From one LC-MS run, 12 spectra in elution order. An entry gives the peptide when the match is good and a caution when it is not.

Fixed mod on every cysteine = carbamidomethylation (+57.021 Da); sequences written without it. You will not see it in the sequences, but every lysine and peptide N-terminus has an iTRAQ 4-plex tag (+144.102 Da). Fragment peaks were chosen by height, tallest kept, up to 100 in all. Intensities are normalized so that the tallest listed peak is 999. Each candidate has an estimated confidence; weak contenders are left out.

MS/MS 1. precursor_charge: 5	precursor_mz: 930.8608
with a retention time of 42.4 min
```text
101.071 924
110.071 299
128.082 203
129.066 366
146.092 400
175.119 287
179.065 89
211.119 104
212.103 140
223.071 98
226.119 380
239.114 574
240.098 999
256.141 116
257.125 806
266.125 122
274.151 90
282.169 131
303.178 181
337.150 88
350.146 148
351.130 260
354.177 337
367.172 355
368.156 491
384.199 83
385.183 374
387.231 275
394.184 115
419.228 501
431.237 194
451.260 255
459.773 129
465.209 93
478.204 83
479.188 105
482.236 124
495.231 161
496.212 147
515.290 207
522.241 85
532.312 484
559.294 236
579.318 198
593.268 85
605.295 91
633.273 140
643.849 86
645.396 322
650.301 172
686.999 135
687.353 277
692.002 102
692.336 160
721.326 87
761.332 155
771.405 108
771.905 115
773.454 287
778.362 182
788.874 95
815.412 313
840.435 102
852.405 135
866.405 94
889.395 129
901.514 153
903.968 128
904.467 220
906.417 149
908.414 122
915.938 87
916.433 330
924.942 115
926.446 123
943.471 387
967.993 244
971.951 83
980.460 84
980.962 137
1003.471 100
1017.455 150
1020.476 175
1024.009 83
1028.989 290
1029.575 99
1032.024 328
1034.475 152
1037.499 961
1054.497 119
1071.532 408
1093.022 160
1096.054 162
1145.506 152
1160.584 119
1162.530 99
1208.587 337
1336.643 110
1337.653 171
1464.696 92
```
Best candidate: HHLLQQQQQQQHQQQQQQQPQQQQQQHQQQQQQQR picked at isotope +2
Estimated confidence: 85%
Alternative assignments: HHLLQQQQQQQHQQQQQ(deam)QQPQQQQQQHQQQQQQQR picked at isotope +1 (5%)
Deamidation and a 13C precursor both add about 1 Da.
Modifications: only the fixed ones | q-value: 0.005
Marked peaks (top candidate):
1037.499,y16²⁺
101.071,imm(Q)
257.125,int QQ
419.228,b2
532.312,b3
1071.532,y8
943.471,y7
226.119,int QP
385.183,int QQQ
354.177,int QQP
1208.587,y9
916.433,y14-NH3²⁺
1032.024,b15²⁺
645.396,b4
815.412,y6
110.071,imm(H)
1028.989,y16-NH3²⁺
175.119,y1
773.454,b5
687.353,y5
387.231,b5²⁺
451.260,b6²⁺
967.993,b14²⁺
559.294,y4
904.467,b13²⁺+i
515.290,b7²⁺
579.318,b8²⁺
431.237,y3
303.178,y2
1337.653,y10+i
1096.054,b16²⁺
692.336,y16³⁺+i
1093.022,y17-NH3²⁺
901.514,b6
980.962,y15-NH3²⁺+i
852.405,y13-NH3²⁺
282.169,b1
903.968,b13²⁺
482.236,int QQQP
926.446,y7-NH3
266.125,int QH
1054.497,y8-NH3
924.942,y14²⁺
394.184,int QQH
771.905,b11²⁺+i
1336.643,y10
771.405,b11²⁺
692.002,y16³⁺
1029.575,b7
1464.696,y11
522.241,int QQQH
980.460,y15-NH3²⁺

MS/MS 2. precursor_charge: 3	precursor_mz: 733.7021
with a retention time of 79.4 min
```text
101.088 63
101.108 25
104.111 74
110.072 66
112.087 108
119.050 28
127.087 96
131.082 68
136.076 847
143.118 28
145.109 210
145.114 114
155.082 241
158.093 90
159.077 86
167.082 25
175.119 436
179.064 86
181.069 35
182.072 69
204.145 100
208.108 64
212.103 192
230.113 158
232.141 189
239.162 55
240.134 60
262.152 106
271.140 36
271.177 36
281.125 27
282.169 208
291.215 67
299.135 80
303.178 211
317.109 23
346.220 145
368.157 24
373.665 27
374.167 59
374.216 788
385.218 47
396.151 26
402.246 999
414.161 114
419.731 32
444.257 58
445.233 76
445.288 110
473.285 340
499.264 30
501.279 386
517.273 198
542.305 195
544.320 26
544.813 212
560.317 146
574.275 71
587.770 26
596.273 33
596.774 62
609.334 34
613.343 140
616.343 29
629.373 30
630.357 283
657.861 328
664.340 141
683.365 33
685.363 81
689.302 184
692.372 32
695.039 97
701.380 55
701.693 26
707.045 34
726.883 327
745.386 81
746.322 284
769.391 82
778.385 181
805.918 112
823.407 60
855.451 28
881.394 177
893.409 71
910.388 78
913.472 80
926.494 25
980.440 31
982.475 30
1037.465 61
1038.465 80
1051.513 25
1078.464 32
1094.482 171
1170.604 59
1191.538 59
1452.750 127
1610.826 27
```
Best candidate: SAAVSASS(ph)PEAKDLN(deam)GGLR
Estimated confidence: 90%
Modifications: phosphorylation on S8 and deamidation on N15
Marked peaks:
402.246,y4
374.216,b3
175.119,y1
473.285,b4
657.861,y11²⁺
630.357,y6
544.813,y9²⁺
303.178,b2
145.109,intact tag
517.273,y5
542.305,b5-H2O
232.141,b1
560.317,b5
346.220,a3
613.343,b6-H2O
445.288,a4
112.087,imm(R-NH3)
204.145,a1
158.093,y1-NH3
159.077,int SA
745.386,y7
685.363,int PEAKD
131.082,int SA-CO
385.218,y4-NH3
271.177,y2-NH3
609.334,y10²⁺
692.372,y12-H3PO4²⁺
616.343,int KDLN(deam)

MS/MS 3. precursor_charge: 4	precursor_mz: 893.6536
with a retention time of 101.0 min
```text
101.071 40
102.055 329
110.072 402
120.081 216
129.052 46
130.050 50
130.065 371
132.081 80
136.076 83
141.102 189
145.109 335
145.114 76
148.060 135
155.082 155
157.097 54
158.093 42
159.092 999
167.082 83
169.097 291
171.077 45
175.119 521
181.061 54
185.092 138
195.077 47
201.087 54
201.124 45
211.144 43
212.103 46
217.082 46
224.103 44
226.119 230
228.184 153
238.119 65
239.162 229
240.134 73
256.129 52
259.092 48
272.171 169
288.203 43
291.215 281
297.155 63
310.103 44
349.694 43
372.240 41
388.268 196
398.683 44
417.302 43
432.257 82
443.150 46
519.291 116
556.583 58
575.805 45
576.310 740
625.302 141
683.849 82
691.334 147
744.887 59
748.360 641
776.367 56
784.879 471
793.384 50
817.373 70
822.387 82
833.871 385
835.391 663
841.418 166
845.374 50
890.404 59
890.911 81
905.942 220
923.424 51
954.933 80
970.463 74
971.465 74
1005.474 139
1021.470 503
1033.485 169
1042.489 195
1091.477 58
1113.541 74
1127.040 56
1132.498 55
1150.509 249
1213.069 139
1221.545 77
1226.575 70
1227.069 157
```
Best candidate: RGS(ph)RDVAGPQSESDLEESGPAAEWSGDGSGSLR picked at isotope +1
Estimated confidence: 90%
Alternative assignments: RGSRDVAGPQS(ph)ESDLEESGPAAEWSGDGSGSLR picked at isotope +1 (5%)
Localization is not certain.
Modifications: phosphorylation on S3 | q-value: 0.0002
Marked peaks (top candidate):
159.092,imm(W)
576.310,y6
835.391,y9
748.360,y8
175.119,y1
1021.470,y10
784.879,b14-H3PO4²⁺
833.871,b14²⁺
145.109,intact tag
102.055,imm(E)
169.097,int PA
1150.509,y11
226.119,int PQ
905.942,b16-H3PO4²⁺
1042.489,b19-H3PO4²⁺
141.102,int PA-CO
841.418,b15-H3PO4²⁺
1227.069,b23-H3PO4²⁺+i
155.082,int GP
691.334,y7
1005.474,b8-H2O
519.291,y5
683.849,b12-H3PO4²⁺
432.257,y4
890.911,b15²⁺+i
954.933,b16²⁺
1221.545,y12
970.463,b17-H3PO4²⁺
240.134,int PAA
1226.575,b23-H3PO4²⁺
817.373,y9-H2O
297.155,int GPAA
890.404,b15²⁺
1091.477,b19²⁺
1132.498,y11-H2O
201.087,int AE
259.092,int EE
217.082,int SE
201.124,int SL
398.683,b5²⁺
288.203,y2
349.694,b5-H3PO4²⁺
158.093,y1-NH3
101.071,imm(Q)

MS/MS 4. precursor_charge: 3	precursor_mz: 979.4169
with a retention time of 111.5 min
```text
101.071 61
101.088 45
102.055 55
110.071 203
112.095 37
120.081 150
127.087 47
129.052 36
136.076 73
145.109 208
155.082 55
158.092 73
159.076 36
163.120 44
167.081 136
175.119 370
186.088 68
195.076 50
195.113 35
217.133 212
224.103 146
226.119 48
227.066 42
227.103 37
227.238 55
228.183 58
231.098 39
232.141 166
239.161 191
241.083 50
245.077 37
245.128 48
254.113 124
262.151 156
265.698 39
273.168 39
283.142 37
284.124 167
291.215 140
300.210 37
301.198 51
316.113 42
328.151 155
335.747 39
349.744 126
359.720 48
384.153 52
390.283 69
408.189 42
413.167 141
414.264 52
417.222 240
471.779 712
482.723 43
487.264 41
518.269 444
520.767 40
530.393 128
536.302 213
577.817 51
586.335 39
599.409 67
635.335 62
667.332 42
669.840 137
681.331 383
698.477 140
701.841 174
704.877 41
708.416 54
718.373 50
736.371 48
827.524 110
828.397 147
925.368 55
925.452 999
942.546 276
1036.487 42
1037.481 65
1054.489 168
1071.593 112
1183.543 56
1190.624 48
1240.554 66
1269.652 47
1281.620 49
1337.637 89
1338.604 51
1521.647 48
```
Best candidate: LKS(ph)VEDEM(ox)DS(ph)PGEEPFYTGQGR picked at isotope +1
Estimated confidence: 99%
Modifications: phosphorylation on S3, oxidation on M8 and phosphorylation on S10 | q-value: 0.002
Marked peaks:
925.452,y8
471.779,b6-H3PO4²⁺
518.269,y5
681.331,y6
175.119,y1
942.546,b6-H3PO4
417.222,y4
536.302,b7-H3PO4²⁺
217.133,int PF-CO
145.109,intact tag
1054.489,y9
284.124,int PGE
232.141,y2
120.081,imm(F)
828.397,y7
413.167,int PGEE
698.477,b4-H3PO4
530.393,b2
349.744,b4-H3PO4²⁺
1071.593,b7-H3PO4
827.524,b5-H3PO4
1337.637,y12
158.092,y1-NH3
136.076,imm(Y)
186.088,int GQ
599.409,b3-H3PO4
1240.554,y11
1037.481,y9-NH3
101.071,imm(Q)
1183.543,y10
102.055,imm(E)
155.082,int PG
414.264,b5-H3PO4²⁺
245.128,int PF
1521.647,y14-H3PO4
127.087,int PG-CO
408.189,int PFY
667.332,b9-H3PO4²⁺
316.113,int GEE
1036.487,y9-H2O
227.066,int ED-H2O
520.767,b6²⁺
265.698,b2²⁺
245.077,int ED
227.103,int EP
300.210,b3-H3PO4²⁺
159.076,int TG

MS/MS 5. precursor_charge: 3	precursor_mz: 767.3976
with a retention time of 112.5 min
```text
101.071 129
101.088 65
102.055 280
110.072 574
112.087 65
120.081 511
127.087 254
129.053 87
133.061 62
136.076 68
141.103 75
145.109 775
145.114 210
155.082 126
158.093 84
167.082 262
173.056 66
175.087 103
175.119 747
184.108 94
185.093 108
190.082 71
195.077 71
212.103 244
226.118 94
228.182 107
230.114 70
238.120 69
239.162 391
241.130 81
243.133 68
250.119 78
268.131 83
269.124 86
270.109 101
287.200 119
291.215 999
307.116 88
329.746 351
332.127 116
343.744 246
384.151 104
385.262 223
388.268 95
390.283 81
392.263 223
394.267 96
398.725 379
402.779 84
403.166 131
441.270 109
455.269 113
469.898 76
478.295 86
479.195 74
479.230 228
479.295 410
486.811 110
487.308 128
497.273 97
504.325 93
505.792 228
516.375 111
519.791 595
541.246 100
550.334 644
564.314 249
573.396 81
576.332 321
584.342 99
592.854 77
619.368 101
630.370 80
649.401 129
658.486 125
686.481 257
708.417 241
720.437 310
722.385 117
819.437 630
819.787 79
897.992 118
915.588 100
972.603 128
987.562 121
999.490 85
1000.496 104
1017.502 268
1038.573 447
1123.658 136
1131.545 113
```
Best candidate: VKGITQGPDES(ph)PSAFLER picked at isotope +1
Estimated confidence: 90%
Modifications: phosphorylation on S11
Marked peaks:
145.109,intact tag
175.119,y1
819.437,y7
120.081,imm(F)
102.055,imm(E)
1017.502,y9-H3PO4
686.481,b4
564.314,y4
343.744,b4²⁺
385.262,b5-H2O²⁺
101.071,imm(Q)
972.603,b7
658.486,a4
287.200,b3²⁺
722.385,y6
516.375,b2
486.811,b7²⁺
270.109,int GPD
915.588,b6
394.267,b5²⁺
478.295,b7-NH3²⁺
158.093,y1-NH3
573.396,b3
112.087,imm(R-NH3)

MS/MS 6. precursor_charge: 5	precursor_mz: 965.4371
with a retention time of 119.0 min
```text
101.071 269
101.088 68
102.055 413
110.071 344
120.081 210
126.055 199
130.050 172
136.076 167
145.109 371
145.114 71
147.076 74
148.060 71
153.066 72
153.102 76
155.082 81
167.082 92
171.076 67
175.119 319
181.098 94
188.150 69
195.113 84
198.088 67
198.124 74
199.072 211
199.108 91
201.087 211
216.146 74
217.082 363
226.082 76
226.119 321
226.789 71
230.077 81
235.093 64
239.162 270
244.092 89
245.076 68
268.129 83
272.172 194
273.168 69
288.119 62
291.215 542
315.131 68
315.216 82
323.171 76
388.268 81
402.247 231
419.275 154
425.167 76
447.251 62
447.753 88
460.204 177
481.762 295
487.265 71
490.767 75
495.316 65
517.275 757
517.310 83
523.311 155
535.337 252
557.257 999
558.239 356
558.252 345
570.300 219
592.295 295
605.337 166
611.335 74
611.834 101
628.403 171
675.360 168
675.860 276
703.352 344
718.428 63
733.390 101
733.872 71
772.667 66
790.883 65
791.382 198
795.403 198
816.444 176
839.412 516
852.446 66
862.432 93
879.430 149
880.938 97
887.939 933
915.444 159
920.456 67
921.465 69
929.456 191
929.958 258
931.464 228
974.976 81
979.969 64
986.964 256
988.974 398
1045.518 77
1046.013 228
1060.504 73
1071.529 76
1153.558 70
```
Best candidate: AVSDWIDEQEKGNSELSEAENMDT(ph)PPDDESKEGAGEQK picked at isotope +2
Estimated confidence: 65%
Alternative assignments: AVSDWIDEQEKGNSELSEAEN(deam)MDT(ph)PPDDESKEGAGEQK picked at isotope +1 (35%)
Deamidation and a 13C precursor both add about 1 Da.
Marked peaks (top candidate):
887.939,y14²⁺
517.275,b4
291.215,y1
839.412,y13²⁺
102.055,imm(E)
988.974,b15²⁺
145.109,intact tag
703.352,b5
592.295,y14³⁺
675.860,y10²⁺
101.071,imm(Q)
929.958,y15-H3PO4²⁺+i
986.964,y16-H3PO4²⁺
402.247,b3
1046.013,b16²⁺+i
931.464,b7
795.403,b11²⁺
791.382,y12²⁺+i
929.456,y15-H3PO4²⁺
816.444,b6
675.360,a5
605.337,y4
915.444,b14-H2O²⁺
419.275,y2
879.430,y14-NH3²⁺
733.390,y6
611.834,y9²⁺+i
880.938,b13²⁺
862.432,y7
315.216,b2
1045.518,b16²⁺
425.167,int PPDD
611.335,y9²⁺
216.146,b1
1060.504,b8
1153.558,b18²⁺
188.150,a1
315.131,int AEN
772.667,y18³⁺
790.883,y12²⁺
979.969,b15-H2O²⁺
288.119,int SEA

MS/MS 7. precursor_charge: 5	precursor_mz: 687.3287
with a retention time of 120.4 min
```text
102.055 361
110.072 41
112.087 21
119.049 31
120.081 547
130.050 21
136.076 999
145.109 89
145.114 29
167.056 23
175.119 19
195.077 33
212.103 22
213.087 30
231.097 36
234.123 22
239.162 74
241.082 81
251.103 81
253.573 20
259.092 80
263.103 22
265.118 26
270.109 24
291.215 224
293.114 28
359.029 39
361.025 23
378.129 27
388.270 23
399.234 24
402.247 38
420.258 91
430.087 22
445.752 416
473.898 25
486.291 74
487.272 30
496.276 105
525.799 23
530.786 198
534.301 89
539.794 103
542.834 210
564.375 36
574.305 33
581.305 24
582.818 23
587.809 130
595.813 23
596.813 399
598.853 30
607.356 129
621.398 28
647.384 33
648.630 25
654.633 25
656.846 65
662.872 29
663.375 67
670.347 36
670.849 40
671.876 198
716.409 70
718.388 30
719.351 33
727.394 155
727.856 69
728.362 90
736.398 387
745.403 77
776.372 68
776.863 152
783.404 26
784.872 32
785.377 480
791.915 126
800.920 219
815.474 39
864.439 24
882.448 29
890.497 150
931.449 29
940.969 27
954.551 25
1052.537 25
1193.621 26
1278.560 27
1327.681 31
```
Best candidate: FKGPGDTSNFDDYEEEEIRVS(ph)INEK picked at isotope +2
Estimated confidence: 98%
Modifications: phosphorylation on S21 | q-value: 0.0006
Marked peaks:
136.076,imm(Y)
120.081,imm(F)
785.377,b12²⁺
445.752,b6²⁺
596.813,b9²⁺
736.398,y11-H3PO4²⁺
102.055,imm(E)
291.215,y1
800.920,y12-H3PO4²⁺
542.834,y8-H3PO4²⁺
530.786,b8-H2O²⁺
671.876,y10-H3PO4²⁺
776.863,b12-NH3²⁺
890.497,b6
587.809,b9-H2O²⁺
607.356,y9-H3PO4²⁺
496.276,b7²⁺
539.794,b8²⁺
420.258,y2
728.362,b11²⁺+i
534.301,y3
145.109,intact tag
241.082,int EE-H2O
259.092,int EE
486.291,y7-H3PO4²⁺
716.409,y5-H3PO4
727.856,b11²⁺
776.372,b12-H2O²⁺
670.849,b10²⁺+i
815.474,y6-H3PO4
402.247,y2-H2O
231.097,int EE-CO
670.347,b10²⁺
564.375,b2
719.351,b11-NH3²⁺
647.384,y4
487.272,b7-H2O²⁺
882.448,y13-H3PO4²⁺
621.398,b3
293.114,int YE
378.129,int FDD
265.118,int YE-CO
399.234,int EIR
270.109,int PGD
582.818,y8-H2O²⁺
263.103,int FD
212.103,int GPG
112.087,imm(R-NH3)

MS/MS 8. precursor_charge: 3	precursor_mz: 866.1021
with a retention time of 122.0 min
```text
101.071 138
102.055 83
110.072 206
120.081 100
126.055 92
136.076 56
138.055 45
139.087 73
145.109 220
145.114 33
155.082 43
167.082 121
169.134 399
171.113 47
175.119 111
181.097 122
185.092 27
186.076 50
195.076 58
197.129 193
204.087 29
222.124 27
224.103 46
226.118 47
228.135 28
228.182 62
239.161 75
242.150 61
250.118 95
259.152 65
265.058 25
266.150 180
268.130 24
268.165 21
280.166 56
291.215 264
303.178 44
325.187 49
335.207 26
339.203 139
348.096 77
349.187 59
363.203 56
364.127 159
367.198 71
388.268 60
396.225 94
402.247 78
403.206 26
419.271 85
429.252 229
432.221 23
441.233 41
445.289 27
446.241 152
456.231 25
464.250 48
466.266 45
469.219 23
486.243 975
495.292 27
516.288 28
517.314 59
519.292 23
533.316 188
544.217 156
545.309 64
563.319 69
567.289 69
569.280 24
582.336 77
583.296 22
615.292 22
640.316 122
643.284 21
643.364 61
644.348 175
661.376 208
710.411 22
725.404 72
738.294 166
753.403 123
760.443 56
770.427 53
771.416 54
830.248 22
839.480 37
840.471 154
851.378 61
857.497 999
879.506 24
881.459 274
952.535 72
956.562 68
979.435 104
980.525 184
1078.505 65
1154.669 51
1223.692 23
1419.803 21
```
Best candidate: NSGT(ph)PGLQVPVS(ph)PTVPVQNQK picked at isotope +1
Estimated confidence: 98%
Modifications: phosphorylation on T4 and phosphorylation on S12 | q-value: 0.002
Marked peaks:
857.497,y6
486.243,b4-H3PO4
169.134,int VP-CO
881.459,b8-H3PO4
291.215,y1
429.252,y6²⁺
145.109,intact tag
661.376,y4
197.129,int VP
533.316,y3
980.525,b9-H3PO4
644.348,y4-NH3
738.294,b6
364.127,int PVS(ph)
840.471,y6-NH3
101.071,imm(Q)
753.403,b7-H3PO4
640.316,b6-H3PO4
979.435,b8
396.225,int PGLQ
419.271,y2
402.247,y2-NH3
567.289,int PVQNQ
956.562,y7
259.152,b1
1078.505,b9
851.378,b7
242.150,int LQ
643.364,y4-H2O
760.443,y5
1154.669,y9
325.187,int QVP
171.113,int GL
155.082,int PG
228.135,int QV
516.288,y3-NH3
495.292,int PGLQV
403.206,b3
265.058,int S(ph)P
1223.692,y10-H3PO4
710.411,y12-H3PO4²⁺
583.296,b5-H3PO4
268.165,int PGL
1419.803,y12-H3PO4

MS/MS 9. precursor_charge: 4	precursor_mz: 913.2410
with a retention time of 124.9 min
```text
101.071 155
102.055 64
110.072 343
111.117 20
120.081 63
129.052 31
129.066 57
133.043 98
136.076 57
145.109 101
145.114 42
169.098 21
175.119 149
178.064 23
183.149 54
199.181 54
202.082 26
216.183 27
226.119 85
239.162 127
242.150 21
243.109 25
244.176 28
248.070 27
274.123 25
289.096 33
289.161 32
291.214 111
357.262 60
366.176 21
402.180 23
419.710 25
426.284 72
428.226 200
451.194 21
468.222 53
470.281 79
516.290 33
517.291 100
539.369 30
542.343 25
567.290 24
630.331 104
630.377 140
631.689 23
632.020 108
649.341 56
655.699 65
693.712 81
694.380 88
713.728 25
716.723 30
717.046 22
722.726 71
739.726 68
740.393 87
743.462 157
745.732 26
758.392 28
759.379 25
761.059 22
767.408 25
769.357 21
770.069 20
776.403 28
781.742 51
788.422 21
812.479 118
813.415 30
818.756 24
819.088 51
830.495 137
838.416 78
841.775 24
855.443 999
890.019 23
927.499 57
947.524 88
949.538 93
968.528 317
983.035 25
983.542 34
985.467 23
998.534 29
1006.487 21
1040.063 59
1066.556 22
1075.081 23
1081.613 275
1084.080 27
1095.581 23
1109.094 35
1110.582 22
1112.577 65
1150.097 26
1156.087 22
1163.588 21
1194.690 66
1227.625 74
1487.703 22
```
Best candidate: VICILSHPIKNTNDANSCQIIIPQNQVNR picked at isotope +2
Estimated confidence: 98%
Modifications: only the fixed ones | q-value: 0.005
Marked peaks:
855.443,y7
110.072,imm(H)
968.528,y8
1081.613,y9
428.226,y7²⁺
743.462,b5
101.071,imm(Q)
175.119,y1
630.377,b4
830.495,b6
812.479,b6-H2O
632.020,b14³⁺
630.331,y5
145.109,intact tag
517.291,b3
133.043,imm(C(cam))
949.538,b7-H2O
947.524,b14²⁺
226.119,int PQ
693.712,b16³⁺
838.416,y7-NH3
1227.625,b19²⁺
722.726,b17³⁺
1194.690,y10
655.699,b15³⁺
357.262,b2
1040.063,b16²⁺
468.222,int PQNQ
819.088,b19³⁺+i
983.542,b15²⁺+i
516.290,y4
289.096,int CQ
289.161,y2
776.403,y13-H2O²⁺
758.392,y6
244.176,b1
248.070,int SC
216.183,a1
202.082,int NS
983.035,b15²⁺
419.710,y7-NH3²⁺
274.123,int IC
243.109,int QN
567.290,int PQNQV
818.756,b19³⁺
402.180,int CQI
1075.081,b17-NH3²⁺
890.019,b13²⁺
242.150,int QI
1163.588,b18²⁺

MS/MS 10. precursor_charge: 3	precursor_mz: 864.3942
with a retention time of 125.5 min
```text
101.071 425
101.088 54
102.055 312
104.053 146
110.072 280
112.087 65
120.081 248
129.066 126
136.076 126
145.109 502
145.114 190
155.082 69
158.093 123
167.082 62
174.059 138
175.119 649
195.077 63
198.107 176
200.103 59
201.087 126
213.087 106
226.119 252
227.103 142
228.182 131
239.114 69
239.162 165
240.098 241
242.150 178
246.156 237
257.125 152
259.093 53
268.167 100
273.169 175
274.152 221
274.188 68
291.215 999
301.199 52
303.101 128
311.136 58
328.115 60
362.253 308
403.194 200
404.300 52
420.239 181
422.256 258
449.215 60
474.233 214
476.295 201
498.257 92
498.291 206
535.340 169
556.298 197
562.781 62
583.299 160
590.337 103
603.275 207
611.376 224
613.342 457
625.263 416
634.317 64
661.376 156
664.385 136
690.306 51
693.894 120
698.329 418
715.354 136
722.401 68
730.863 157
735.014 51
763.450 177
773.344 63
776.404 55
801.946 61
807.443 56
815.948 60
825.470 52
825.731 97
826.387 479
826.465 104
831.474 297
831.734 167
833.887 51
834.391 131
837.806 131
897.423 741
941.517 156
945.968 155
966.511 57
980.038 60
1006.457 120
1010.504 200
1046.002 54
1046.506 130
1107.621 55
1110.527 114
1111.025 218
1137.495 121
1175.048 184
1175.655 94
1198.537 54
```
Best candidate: EEAESTLQSFRQDVDNAS(ph)LAR picked at isotope +1
Estimated confidence: 50%
Alternative assignments: EEAEST(ph)LQSFRQDVDN(deam)ASLAR (10%); EEAEST(ph)LQSFRQ(deam)DVDNASLAR (5%)
Marked peaks (top candidate):
175.119,y1
145.109,intact tag
613.342,y6-H3PO4
101.071,imm(Q)
102.055,imm(E)
120.081,imm(F)
246.156,y2
274.152,b1
474.233,b3
603.275,b4
403.194,b2
730.863,y13-H3PO4²⁺
158.093,y1-NH3
112.087,imm(R-NH3)
773.344,b6-H2O
690.306,b5

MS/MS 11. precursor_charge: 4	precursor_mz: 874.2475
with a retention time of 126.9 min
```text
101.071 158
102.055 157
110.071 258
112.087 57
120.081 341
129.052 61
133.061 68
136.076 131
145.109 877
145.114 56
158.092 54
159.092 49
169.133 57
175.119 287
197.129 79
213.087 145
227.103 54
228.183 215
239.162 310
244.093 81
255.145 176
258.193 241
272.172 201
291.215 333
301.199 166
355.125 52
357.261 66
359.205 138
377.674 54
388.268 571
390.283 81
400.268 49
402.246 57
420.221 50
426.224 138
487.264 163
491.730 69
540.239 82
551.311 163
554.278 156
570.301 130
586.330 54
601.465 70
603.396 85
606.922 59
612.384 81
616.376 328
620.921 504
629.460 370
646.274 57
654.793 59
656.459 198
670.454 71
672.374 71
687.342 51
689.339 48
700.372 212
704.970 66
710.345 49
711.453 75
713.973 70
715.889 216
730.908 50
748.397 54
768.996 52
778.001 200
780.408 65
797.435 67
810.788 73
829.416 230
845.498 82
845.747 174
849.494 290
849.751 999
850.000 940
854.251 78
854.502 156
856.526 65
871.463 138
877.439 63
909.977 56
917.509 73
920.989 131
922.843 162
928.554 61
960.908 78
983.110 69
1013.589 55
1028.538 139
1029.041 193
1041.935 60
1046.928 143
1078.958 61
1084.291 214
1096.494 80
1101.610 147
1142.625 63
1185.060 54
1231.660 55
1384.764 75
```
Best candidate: IVKPLEKVSQVS(ph)LESLEKENVQSPR picked at isotope +1
Estimated confidence: 95%
Modifications: phosphorylation on S12 | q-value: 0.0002
Marked peaks:
849.751,prec-H3PO4⁴⁺+i
850.000,prec-H3PO4⁴⁺+2i
145.109,intact tag
620.921,b7²⁺
629.460,b3
849.494,prec-H3PO4⁴⁺
175.119,y1
258.193,b1
829.416,y7
715.889,y11²⁺
700.372,y6
272.172,y2
778.001,b10²⁺
1029.041,y17-H3PO4²⁺+i
255.145,y2-NH3
551.311,y8²⁺
487.264,y4
101.071,imm(Q)
102.055,imm(E)
1101.610,y8
1028.538,y17-H3PO4²⁺
871.463,y14-H3PO4²⁺
359.205,y3
920.989,y15-H3PO4²⁺
612.384,int KPLE
711.453,int PLEKV
670.454,b8²⁺
672.374,y10²⁺
713.973,b9²⁺
601.465,a3
983.110,b14-H3PO4²⁺
704.970,b9-H2O²⁺
357.261,b2
780.408,y12²⁺
112.087,imm(R-NH3)
586.330,y5
158.092,y1-NH3
768.996,b10-H2O²⁺

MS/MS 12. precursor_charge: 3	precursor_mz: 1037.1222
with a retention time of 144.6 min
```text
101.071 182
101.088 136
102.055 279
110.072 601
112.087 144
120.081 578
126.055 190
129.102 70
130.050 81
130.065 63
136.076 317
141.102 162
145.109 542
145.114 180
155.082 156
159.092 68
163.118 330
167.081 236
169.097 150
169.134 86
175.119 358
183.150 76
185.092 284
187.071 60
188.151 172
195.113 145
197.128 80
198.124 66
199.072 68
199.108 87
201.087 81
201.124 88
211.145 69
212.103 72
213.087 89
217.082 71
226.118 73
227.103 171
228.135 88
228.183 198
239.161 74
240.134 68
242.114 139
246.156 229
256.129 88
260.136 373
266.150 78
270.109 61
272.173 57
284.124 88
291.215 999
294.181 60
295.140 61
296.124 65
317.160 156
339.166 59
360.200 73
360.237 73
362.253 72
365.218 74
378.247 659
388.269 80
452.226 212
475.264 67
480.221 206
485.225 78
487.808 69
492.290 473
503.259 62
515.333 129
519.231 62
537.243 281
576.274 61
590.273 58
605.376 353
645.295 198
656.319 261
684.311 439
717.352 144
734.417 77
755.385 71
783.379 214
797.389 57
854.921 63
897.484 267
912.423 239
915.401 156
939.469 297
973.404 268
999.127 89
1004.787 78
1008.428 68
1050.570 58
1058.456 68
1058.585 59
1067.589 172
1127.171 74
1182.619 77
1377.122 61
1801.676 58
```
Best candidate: N(deam)GY(ph)GFVEFEDSRDADDAVYELNSK
Estimated confidence: 90%
Modifications: deamidation on N1 and phosphorylation on Y3
Marked peaks:
291.215,y1
378.247,y2
120.081,imm(F)
145.109,intact tag
492.290,y3
260.136,b1
605.376,y4
136.076,imm(Y)
102.055,imm(E)
897.484,y6
912.423,y15-H2O²⁺
1067.589,y8
317.160,b2
112.087,imm(R-NH3)
1182.619,y9
734.417,y5
360.237,y2-H2O
475.264,y3-NH3
854.921,y14-H2O²⁺
1050.570,y8-NH3

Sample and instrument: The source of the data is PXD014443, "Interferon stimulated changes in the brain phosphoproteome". The sample originates from Mus musculus. The study asks how type I interferon (IFN-α) changes protein phosphorylation in the brain. Primary mouse microglia and astrocytes were treated with IFN-α for 0, 5, 15 and 30 min, and cerebella of transgenic GIFN39 mice with brain-targeted IFN-α production were compared with wild-type mice. Conditions were multiplexed with isobaric labels, and peptides were split into phospho-enriched and non-phosphorylated populations with HILIC fractionation. Urea/thiourea lysis, reduction/alkylation, trypsin digestion, 4-plex iTRAQ labelling, phosphopeptide enrichment into single, multi and non-phosphorylated pools, offline HILIC fractionation (10 fractions), DDA on Q Exactive Plus. Sample conditions: material: primary astrocytes; extract: singly phosphorylated peptides; fraction: 2. Digest: trypsin.